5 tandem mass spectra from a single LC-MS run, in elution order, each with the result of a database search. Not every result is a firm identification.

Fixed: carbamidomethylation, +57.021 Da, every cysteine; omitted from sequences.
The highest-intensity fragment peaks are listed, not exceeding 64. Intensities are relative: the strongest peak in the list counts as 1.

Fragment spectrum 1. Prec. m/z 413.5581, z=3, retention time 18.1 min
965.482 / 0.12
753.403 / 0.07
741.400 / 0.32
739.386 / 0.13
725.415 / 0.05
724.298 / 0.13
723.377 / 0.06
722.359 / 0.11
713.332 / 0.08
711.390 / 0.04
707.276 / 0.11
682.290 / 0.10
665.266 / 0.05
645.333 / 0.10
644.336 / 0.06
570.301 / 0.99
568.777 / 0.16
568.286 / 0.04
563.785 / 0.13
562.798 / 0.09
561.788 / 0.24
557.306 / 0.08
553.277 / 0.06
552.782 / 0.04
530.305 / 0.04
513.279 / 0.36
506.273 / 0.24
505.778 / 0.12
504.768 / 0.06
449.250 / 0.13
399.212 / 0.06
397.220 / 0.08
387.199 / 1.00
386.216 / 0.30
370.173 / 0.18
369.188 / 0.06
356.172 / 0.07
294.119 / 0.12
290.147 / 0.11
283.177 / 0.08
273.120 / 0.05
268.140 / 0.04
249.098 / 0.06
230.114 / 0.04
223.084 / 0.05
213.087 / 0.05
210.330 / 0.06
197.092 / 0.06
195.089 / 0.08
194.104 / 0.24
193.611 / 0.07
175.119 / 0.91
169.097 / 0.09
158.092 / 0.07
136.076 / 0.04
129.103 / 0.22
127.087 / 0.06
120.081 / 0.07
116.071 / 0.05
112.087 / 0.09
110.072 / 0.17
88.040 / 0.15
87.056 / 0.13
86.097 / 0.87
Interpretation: VNNR(me)PSGIPDR
Conf.: 75%
Could also be: another sequence or form (prob. 25%)
Peak labels: 86.097: Imm-L/I; 87.056: Imm-N; 88.040: Imm-D; 112.087: Imm-R-NH3; 158.092: y1-NH3; 175.119: y1; 194.104: y3 2+; 197.092: b2-NH3; 213.087: internal-PD; 273.120: y2-NH3; 290.147: y2; 369.188: y3-H2O; 370.173: y3-NH3; 387.199: y3; 399.212: internal-NNR(me); 504.768: y9-NH3 2+; 513.279: y9 2+; 557.306: y5; 561.788: y10-NH3 2+; 570.301: y10 2+; 644.336: y6; 711.390: a7; 722.359: b7-NH3; 723.377: y7-H2O; 739.386: b7

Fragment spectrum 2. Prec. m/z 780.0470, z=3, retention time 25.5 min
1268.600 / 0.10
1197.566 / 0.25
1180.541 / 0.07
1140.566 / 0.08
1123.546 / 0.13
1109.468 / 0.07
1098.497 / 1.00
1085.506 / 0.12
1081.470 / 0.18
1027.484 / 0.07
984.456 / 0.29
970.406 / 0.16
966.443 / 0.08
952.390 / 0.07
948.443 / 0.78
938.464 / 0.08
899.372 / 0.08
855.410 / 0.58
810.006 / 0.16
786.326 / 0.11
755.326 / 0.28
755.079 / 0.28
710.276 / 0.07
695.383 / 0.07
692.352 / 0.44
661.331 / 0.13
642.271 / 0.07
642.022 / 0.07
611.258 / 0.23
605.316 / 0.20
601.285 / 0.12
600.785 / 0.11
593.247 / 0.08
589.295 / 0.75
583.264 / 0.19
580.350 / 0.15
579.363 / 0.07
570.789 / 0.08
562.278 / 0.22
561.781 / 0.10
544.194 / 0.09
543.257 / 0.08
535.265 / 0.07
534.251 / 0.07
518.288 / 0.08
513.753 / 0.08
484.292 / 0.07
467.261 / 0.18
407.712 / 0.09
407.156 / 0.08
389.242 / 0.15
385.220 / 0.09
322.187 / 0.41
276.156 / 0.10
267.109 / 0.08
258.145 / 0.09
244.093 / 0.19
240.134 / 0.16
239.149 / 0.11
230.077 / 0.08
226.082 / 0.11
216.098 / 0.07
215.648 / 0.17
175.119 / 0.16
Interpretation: QKQVIDNENAVNEYSSELEK selected as M+1
Conf.: 99%
Bond coverage: 12 of 19
Stretches of unproven order: Q1-Q3, I5-N9, E19-K20
Peak labels: 216.098: internal-NE-CO; 226.082: internal-NE-H2O; 230.077: internal-DN; 239.149: b2-H2O; 240.134: b2-NH3; 244.093: internal-NE; 258.145: y2-H2O; 276.156: y2; 385.220: b3; 389.242: y3; 407.156: internal-NEY; 467.261: b4-NH3; 484.292: b4; 518.288: y4; 535.265: b9 2+; 561.781: b10-H2O 2+; 562.278: b10-NH3 2+; 570.789: b10 2+; 579.363: b5-H2O; 580.350: b5-NH3; 605.316: y5; 692.352: y6; 855.410: y7; 938.464: b8-NH3; 966.443: y8-H2O; 984.456: y8; 1081.470: y9-NH3; 1098.497: y9; 1123.546: b10-NH3; 1140.566: b10; 1180.541: y10-NH3; 1197.566: y10; 1268.600: y11

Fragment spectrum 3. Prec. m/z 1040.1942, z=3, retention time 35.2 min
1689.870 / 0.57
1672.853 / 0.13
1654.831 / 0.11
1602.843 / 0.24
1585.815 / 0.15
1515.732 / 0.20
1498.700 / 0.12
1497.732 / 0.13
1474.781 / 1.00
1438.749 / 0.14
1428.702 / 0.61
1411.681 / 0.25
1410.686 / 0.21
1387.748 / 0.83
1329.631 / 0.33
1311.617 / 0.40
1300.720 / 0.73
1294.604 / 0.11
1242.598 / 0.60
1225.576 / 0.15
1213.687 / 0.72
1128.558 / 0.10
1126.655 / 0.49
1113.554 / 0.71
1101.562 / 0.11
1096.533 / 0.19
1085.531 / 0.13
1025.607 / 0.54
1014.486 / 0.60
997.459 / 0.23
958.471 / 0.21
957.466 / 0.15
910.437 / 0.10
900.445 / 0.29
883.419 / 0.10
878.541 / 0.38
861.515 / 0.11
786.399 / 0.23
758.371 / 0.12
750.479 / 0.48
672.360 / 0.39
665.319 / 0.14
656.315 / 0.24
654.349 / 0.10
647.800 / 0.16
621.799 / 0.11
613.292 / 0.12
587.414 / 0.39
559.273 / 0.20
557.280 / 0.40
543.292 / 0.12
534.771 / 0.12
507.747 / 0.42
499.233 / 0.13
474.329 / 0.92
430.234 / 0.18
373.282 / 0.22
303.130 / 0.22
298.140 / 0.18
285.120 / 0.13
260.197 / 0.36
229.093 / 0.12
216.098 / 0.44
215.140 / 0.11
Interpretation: KSVDELNNNVESVSQSSSSTFQYITLLK selected as M+1
Conf.: 99%
Bond coverage: 23 of 27
Stretches of unproven order: K1-D4, L27-K28
Peak labels: 215.140: internal-IT; 216.098: internal-SQ; 229.093: internal-NN; 260.197: y2; 285.120: internal-SQS-H2O; 303.130: internal-SQS; 373.282: y3; 430.234: b4; 474.329: y4; 499.233: b9-NH3 2+; 507.747: b9 2+; 557.280: b10 2+; 559.273: b5; 587.414: y5; 613.292: b11-NH3 2+; 621.799: b11 2+; 654.349: b6-H2O; 656.315: b12-H2O 2+; 665.319: b12 2+; 672.360: b6; 750.479: y6; 758.371: b14 2+; 786.399: b7; 861.515: y7-NH3; 878.541: y7; 883.419: b8-NH3; 900.445: b8; 997.459: b9-NH3; 1014.486: b9; 1025.607: y8; 1096.533: b10-NH3; 1113.554: b10; 1126.655: y9; 1213.687: y10; 1225.576: b11-NH3; 1242.598: b11; 1300.720: y11; 1311.617: b12-H2O; 1329.631: b12; 1387.748: y12; 1410.686: b13-H2O; 1411.681: b13-NH3; 1428.702: b13; 1474.781: y13; 1497.732: b14-H2O; 1498.700: b14-NH3; 1515.732: b14; 1585.815: y14-NH3; 1602.843: y14; 1672.853: y15-NH3; 1689.870: y15

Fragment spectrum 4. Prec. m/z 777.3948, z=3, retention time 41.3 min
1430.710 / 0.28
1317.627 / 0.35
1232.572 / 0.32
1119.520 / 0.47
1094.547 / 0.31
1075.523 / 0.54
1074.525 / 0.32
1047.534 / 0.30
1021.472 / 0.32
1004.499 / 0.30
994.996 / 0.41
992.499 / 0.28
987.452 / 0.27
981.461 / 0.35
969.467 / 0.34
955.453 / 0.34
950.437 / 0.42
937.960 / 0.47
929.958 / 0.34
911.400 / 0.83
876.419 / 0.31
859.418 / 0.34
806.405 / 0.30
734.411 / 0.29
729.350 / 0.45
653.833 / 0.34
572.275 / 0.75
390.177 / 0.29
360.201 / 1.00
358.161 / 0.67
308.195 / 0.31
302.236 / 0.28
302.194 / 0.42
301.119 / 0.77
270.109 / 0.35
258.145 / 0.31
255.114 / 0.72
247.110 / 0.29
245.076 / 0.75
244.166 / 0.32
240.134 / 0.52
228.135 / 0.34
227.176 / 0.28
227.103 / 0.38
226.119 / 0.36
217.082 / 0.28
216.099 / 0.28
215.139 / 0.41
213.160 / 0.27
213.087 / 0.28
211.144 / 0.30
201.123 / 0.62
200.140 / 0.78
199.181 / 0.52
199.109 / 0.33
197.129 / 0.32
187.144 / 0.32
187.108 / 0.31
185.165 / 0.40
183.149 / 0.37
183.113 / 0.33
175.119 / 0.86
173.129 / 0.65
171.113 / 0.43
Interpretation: EDLIWELLNQAQEHYGKDK selected as M+1
Conf.: 80%
Could also be: another sequence or form (prob. 20%)
Peak labels: 187.108: y3-NH3 2+; 217.082: a2; 245.076: b2; 358.161: b3; 876.419: y7; 929.958: y15 2+; 987.452: y8-NH3; 1004.499: y8; 1075.523: y9; 1317.627: y11; 1430.710: y12

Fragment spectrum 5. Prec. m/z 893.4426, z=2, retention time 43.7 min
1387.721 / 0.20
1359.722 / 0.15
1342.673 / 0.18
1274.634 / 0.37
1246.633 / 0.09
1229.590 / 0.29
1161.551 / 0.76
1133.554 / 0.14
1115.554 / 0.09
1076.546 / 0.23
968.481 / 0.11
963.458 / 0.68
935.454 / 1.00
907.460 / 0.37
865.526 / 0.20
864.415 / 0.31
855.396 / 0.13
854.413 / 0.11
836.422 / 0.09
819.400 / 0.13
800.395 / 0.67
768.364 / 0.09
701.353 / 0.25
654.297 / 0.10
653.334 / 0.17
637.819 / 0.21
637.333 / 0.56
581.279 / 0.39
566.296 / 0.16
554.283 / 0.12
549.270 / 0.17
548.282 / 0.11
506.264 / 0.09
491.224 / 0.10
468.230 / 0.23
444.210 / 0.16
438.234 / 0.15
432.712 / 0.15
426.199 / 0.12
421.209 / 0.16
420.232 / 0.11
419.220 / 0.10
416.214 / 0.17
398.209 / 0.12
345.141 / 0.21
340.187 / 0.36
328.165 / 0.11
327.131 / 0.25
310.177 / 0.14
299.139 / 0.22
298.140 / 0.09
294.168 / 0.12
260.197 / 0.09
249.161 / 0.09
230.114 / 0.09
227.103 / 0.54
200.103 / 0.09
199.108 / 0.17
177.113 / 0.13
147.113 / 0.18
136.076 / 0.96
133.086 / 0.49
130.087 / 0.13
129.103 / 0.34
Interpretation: AGTDVINFLSN(deam)FMDLK
Conf.: 99%
Bond coverage: 12 of 15
Stretches of unproven order: A1-T3, M13-D14
Peak labels: 129.103: y1-H2O; 130.087: y1-NH3; 147.113: y1; 230.114: b3; 260.197: y2; 327.131: b4-H2O; 345.141: b4; 416.214: a5; 426.199: b5-H2O; 444.210: b5; 506.264: y4; 549.270: y9-H2O 2+; 653.334: y5; 768.364: y6; 800.395: b8-H2O; 855.396: y7; 968.481: y8; 1115.554: y9; 1133.554: b11; 1229.590: y10; 1342.673: y11

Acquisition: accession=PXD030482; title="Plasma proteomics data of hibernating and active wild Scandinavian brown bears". The biological material was derived from Ursus arctos arctos. Sample conditions: material: blood plasma (EDTA); extract: 50K MWCO filter permeate. Protein digestion was performed with trypsin. Instrument: Q Exactive HF; fragmentation: HCD.